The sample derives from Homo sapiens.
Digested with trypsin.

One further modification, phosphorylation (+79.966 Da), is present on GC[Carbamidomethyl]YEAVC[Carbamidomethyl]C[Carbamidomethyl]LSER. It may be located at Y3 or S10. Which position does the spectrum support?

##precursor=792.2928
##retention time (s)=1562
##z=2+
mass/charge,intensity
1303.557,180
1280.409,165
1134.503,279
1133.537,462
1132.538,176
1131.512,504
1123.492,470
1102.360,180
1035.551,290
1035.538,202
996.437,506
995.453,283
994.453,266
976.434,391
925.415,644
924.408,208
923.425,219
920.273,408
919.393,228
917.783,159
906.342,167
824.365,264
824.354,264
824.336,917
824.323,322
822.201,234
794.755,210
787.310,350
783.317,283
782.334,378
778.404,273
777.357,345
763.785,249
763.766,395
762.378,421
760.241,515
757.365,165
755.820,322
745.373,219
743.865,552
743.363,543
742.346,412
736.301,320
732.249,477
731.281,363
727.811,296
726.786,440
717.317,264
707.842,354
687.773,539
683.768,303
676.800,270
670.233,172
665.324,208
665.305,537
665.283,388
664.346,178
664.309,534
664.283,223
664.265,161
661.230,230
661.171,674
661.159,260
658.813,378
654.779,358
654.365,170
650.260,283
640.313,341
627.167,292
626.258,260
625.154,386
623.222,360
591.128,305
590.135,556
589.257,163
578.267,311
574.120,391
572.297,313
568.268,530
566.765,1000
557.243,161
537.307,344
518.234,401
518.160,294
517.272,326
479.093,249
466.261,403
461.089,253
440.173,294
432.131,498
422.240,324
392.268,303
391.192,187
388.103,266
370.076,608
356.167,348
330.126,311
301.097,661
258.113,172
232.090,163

What is seen for b4 at 590.135, b5 at 661.171 and y6 at 824.336 fits Y3 and does not fit S10. GC[Carbamidomethyl]Y[Phospho]EAVC[Carbamidomethyl]C[Carbamidomethyl]LSER, modified at Y3.

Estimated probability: 99%
Peak identities:
824.336 y6
661.171 b5
590.135 b4
664.309 y5
760.241 b6
732.249 a6
1123.492 y9
920.273 b7
976.434 y8-18
683.768 y10^2
995.453 y8 13C
994.453 y8
461.089 b3
763.785 y11^2
923.425 y7
391.192 y3
1280.409 b10